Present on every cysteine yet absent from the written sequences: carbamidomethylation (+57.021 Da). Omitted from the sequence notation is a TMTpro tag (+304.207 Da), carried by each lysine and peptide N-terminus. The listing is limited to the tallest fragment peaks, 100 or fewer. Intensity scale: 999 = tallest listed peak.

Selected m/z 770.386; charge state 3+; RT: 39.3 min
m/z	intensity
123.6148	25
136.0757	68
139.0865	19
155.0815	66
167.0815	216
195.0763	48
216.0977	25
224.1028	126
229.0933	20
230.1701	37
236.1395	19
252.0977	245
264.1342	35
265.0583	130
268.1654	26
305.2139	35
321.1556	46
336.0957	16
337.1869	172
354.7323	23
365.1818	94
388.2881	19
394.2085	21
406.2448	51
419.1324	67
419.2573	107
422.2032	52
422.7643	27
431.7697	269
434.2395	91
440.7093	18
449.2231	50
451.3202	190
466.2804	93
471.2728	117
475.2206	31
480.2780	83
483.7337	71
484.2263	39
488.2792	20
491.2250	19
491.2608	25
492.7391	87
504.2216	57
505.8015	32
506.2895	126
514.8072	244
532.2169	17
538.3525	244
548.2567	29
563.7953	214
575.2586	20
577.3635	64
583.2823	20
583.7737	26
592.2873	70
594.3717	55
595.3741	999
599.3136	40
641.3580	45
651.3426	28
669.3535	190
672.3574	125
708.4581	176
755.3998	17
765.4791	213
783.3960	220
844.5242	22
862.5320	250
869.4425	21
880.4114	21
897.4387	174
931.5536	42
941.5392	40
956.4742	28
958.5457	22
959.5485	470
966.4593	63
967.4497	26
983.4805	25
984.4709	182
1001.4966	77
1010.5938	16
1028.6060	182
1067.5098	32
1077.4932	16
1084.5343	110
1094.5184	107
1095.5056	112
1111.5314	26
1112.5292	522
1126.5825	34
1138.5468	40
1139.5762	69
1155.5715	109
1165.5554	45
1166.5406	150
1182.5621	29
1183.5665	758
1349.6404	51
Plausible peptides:
#1 NSYNNSQAPS(ph)PGLGSK (0.99)
Mods: phosphorylation on S10
Elemental formula: C83[13C]14H156N23[15N]4O35P
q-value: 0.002
Protein: AF4/FMR2 family member 4 (AFF4, Q9UHB7)
Order taken from the database: P9-S10
Peaks accounted for:
* 595.3741 = y3
* 1183.5665 = b8
* 1112.5292 = b7
* 431.7697 = y6++
* 862.5320 = y6
* 514.8072 = y8-H3PO4++
* 538.3525 = y2
* 783.3960 = b4
* 563.7953 = y8++
* 765.4791 = y5
* 451.3202 = y1
* 669.3535 = b3
* 984.4709 = b6
* 1028.6060 = y8-H3PO4
* 708.4581 = y4
* 897.4387 = b5
* 1166.5406 = b8-NH3
* 265.0583 = internal-PS(ph)
* 506.2895 = b2
* 1095.5056 = b7-NH3
* 1084.5343 = a7
* 1155.5715 = a8
* 419.2573 = b1
* 1094.5184 = b7-H2O
* 466.2804 = y7-H3PO4++
* 136.0757 = Imm-Y
* 419.1324 = internal-PS(ph)PG
* 155.0815 = internal-PG
* 577.3635 = y3-H2O
* 966.4593 = b6-H2O
* 1349.6404 = b10-H3PO4
* 641.3580 = a3
* 1165.5554 = b8-H2O
* 931.5536 = y7-H3PO4
* 599.3136 = y9++
* 305.2139 = intact tag
* 1126.5825 = y8
* 956.4742 = a6
* 651.3426 = b3-H2O
* 422.7643 = y6-H2O++
* 967.4497 = b6-NH3
* 268.1654 = internal-PGL
* 216.0977 = internal-SQ
* 354.7323 = y4++
* 844.5242 = y6-H2O
* 880.4114 = b5-NH3
* 869.4425 = a5
* 229.0933 = internal-NN
* 488.2792 = b2-H2O
* 532.2169 = internal-PS(ph)PGL
* 755.3998 = a4
* 336.0957 = internal-APS(ph)

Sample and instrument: organism=Homo sapiens. Sample details: run type: fraction series; extract: Fe-NTA phosphopeptide enrichment; fraction: 22. Proteolysis: trypsin. Mass spectrometer: Orbitrap Ascend. Fragmentation method: HCD.